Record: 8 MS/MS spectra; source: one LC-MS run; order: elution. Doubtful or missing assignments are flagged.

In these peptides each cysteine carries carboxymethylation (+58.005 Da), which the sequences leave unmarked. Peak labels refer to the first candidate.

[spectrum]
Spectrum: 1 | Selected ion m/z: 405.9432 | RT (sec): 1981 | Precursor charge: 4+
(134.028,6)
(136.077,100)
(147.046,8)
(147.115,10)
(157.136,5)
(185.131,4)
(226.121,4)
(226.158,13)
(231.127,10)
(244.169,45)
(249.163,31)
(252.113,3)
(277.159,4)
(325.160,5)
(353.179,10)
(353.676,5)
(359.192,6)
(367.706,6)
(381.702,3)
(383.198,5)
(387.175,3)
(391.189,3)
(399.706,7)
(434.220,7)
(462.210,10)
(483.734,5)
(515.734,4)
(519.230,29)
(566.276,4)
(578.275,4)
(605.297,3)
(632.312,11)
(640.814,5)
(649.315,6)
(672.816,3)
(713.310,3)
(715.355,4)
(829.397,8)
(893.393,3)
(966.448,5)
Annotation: immonium Y = 136.077, y_2 = 244.169, a_2 = 249.163, y_5 = 519.230, y_2-H2O = 226.158, y_6 = 632.312, y_1 = 147.115, y_4 = 462.210, y_8-CH4SO = 829.397, y_9-CH4SO++ = 483.734, y_12-CH4SO++ = 640.814, int IA-CO = 157.136, y_9++ = 515.734, b_2 = 277.159, int IA = 185.131, y_7-CH4SO = 715.355, y_8 = 893.393, y_12++ = 672.816, y_3-H2O = 387.175, int HN = 252.113
Match: YIADKHNM(+15.99)LGGCPK
Estimated confidence: 98%

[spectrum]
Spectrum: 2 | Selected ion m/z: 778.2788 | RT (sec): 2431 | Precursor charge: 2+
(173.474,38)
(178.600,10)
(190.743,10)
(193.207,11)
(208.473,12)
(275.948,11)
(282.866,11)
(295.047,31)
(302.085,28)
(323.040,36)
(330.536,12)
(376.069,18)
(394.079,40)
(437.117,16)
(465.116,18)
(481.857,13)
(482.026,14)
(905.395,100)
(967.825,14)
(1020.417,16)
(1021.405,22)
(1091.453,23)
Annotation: y_7 = 905.395, b_3 = 394.079, b_2 = 323.040, a_2 = 295.047, y_9 = 1091.453, b_4 = 465.116, b_3-H2O = 376.069, y_8 = 1020.417
Match: CCAAADPHECYAK
Estimated confidence: 90%

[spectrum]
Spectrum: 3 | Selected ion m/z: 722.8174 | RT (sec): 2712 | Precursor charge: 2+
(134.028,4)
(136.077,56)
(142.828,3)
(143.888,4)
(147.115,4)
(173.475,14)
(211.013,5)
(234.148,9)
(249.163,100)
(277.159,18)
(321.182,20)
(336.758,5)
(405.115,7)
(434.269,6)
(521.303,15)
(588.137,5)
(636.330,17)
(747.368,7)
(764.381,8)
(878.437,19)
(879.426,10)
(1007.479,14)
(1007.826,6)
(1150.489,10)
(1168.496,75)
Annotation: a_2 = 249.163, y_10 = 1168.496, immonium Y = 136.077, y_3 = 321.182, y_8 = 878.437, b_2 = 277.159, y_6 = 636.330, y_5 = 521.303, y_9 = 1007.479, y_10-H2O = 1150.489, y_2 = 234.148, int CEN = 405.115, y_7-NH3 = 747.368, y_4 = 434.269, y_1 = 147.115
Match: YICENQDSISSK
Estimated confidence: 99%

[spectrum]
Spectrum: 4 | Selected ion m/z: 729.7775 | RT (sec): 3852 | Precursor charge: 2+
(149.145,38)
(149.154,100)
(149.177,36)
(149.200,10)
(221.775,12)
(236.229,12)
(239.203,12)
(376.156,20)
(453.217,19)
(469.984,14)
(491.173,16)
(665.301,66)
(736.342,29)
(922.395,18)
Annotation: y_5 = 665.301, b_3 = 376.156, y_3 = 453.217, y_8 = 922.395
Match: (-17.03)-QYTCGEAPDYDR
Estimated confidence: 90%

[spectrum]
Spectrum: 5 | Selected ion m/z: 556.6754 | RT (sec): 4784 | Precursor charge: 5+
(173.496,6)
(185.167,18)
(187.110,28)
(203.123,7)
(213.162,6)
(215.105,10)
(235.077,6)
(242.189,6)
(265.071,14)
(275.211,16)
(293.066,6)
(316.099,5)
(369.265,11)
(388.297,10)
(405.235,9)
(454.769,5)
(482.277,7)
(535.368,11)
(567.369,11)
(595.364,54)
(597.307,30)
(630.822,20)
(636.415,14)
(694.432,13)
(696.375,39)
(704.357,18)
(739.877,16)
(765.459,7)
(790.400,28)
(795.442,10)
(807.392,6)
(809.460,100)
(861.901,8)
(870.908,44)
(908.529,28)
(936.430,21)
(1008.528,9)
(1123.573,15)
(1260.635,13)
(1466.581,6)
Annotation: b_7 = 809.460, b_5 = 595.364, y_14++ = 870.908, b_8 = 908.529, y_13++ = 790.400, int VD-CO = 187.110, y_15++ = 936.430, y_10++ = 630.822, y_11++ = 704.357, a_2 = 185.167, y_12++ = 739.877, y_2 = 275.211, y_9 = 1123.573, y_5 = 636.415, int MC-CO = 265.071, b_6 = 694.432, y_10 = 1260.635, y_4 = 535.368, b_3 = 369.265, a_5 = 567.369, y_3 = 388.297, int VD = 215.105, b_7++ = 405.235, y_14-H2O++ = 861.901, y_6 = 765.459, int VRPE = 482.277, int LK = 242.189, b_2 = 213.162, int MC = 293.066, b_8++ = 454.769
Match: LVRPEVDVMCTAFHDNEETFLKK
Estimated confidence: 99%

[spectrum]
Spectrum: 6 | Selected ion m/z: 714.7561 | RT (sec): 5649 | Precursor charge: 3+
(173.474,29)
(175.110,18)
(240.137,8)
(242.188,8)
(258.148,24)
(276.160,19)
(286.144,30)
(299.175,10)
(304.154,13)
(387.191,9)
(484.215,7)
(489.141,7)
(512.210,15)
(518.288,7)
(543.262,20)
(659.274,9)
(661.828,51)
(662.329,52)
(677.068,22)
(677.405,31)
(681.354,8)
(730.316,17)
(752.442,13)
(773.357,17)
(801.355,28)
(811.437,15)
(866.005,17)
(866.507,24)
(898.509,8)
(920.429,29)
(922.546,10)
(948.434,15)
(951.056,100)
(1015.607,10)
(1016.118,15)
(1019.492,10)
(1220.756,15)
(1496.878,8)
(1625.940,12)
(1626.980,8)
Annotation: y_16++ = 951.056, y_17+++ M+1 = 677.405, y_2-H2O = 258.148, y_14++ M+1 = 866.507, y_17+++ = 677.068, y_2 = 276.160, y_14++ = 866.005, y_12++ = 752.442, y_15++ = 922.546, y_3-H2O = 387.191, b_2 = 242.188, y_5 = 681.354, y_4 = 518.288
Match: IKGLVQPTRLLLEYLEEK
Estimated confidence: 90%

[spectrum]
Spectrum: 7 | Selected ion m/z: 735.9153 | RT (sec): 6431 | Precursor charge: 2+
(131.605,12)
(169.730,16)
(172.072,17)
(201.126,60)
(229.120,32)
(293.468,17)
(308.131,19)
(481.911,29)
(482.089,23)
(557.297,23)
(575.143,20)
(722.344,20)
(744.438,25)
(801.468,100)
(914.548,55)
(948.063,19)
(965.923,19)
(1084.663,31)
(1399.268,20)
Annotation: y_7 = 801.468, a_2 = 201.126, y_8 = 914.548, b_2 = 229.120, y_10 = 1084.663, y_6 = 744.438, b_6 = 557.297, y_2 = 308.131
Match: DIASGLIGPLIICK
Estimated confidence: 80%
Competing matches: DIASGLIGPLILCK (10%)

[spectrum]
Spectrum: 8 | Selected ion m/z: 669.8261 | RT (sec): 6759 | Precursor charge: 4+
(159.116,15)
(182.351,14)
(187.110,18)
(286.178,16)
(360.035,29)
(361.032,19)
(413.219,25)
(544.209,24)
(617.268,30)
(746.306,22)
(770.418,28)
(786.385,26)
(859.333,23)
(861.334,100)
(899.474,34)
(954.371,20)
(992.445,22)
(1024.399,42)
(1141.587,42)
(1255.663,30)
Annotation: b_7 = 861.334, y_9 = 1141.587, b_8 = 1024.399, y_7 = 899.474, b_5 = 617.268, y_13++ = 770.418, y_6 = 786.385, y_3 = 413.219, b_6 = 746.306, int SV = 187.110, int SVV = 286.178, int SV-CO = 159.116
Match: RMPCAEDYLSVVLNQLCVLHEK
Estimated confidence: 90%

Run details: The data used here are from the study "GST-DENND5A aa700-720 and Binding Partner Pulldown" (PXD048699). This one is from Rattus norvegicus. Digestion enzyme: trypsin. The experiment used Orbitrap Fusion as its mass spectrometer.